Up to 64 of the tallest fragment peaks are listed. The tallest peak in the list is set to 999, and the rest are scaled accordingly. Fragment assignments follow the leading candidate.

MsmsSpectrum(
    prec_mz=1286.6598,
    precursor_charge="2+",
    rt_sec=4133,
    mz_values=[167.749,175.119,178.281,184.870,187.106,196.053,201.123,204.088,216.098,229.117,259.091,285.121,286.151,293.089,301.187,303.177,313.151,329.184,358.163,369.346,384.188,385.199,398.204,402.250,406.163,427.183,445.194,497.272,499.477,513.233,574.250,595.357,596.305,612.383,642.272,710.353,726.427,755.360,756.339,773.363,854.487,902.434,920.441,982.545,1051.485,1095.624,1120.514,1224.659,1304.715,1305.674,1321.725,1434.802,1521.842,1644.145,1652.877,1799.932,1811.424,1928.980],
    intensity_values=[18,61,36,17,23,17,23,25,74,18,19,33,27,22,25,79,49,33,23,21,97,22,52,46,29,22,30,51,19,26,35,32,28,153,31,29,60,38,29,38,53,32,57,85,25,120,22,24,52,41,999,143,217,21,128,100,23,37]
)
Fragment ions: none made
Leading candidate: unidentified
Neutral mass: 2571.305 Da

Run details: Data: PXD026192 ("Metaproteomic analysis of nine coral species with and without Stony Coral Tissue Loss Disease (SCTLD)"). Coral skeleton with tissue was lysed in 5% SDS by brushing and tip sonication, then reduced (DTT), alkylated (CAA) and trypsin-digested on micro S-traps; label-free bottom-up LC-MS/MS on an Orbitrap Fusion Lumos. Experimental condition: organism: Pseudodiploria clivosa; material: coral nubbin (tissue with skeleton). Enzymatic digestion was performed using trypsin. Instrument | Orbitrap Fusion Lumos.